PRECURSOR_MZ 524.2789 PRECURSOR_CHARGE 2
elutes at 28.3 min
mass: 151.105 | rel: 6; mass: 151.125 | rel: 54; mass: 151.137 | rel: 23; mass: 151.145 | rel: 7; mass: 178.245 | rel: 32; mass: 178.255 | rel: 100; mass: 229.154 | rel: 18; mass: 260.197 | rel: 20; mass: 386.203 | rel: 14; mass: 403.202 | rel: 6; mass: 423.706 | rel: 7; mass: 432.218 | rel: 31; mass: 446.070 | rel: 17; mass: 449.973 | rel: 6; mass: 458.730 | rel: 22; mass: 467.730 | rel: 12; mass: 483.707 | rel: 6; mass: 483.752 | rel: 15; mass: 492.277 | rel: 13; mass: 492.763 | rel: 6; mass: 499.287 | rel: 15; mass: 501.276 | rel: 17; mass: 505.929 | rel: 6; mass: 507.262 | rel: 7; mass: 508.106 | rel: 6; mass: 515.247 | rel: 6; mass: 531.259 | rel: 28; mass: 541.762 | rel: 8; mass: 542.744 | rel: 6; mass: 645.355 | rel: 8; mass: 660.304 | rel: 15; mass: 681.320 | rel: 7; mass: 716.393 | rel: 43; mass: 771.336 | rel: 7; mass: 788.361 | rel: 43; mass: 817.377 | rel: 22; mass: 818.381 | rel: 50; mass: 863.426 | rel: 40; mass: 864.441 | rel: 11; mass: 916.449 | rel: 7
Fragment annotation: 260.197 y2 +KL; 645.355 y5 +QEQ; 716.393 y6 +A; 863.426 y7 +M[Oxidation]; 432.218 y7^2; 403.202 b4; 531.259 b5 +Q; 660.304 b6 +E; 788.361 b7 +Q; 916.449 b8 +K; 458.730 b8^2; 499.287 y4-H2O; 423.706 y7-NH3^2; 771.336 b7-NH3; 492.277 precursor-CH4SO^2; 386.203 EQK internal
Candidates, best first:
* ALM[Oxidation]AQEQKL	very strong
Chemical formula: C44H78N12O15S
Precursor error: +0.2 ppm
Species: Homo sapiens

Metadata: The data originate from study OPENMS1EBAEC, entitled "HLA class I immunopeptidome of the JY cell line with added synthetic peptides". The sample is from Homo sapiens. Sample details: strain: JY cell line. Digestion: none; peptides measured without protease treatment. The technique used to fragment the peptides was CID.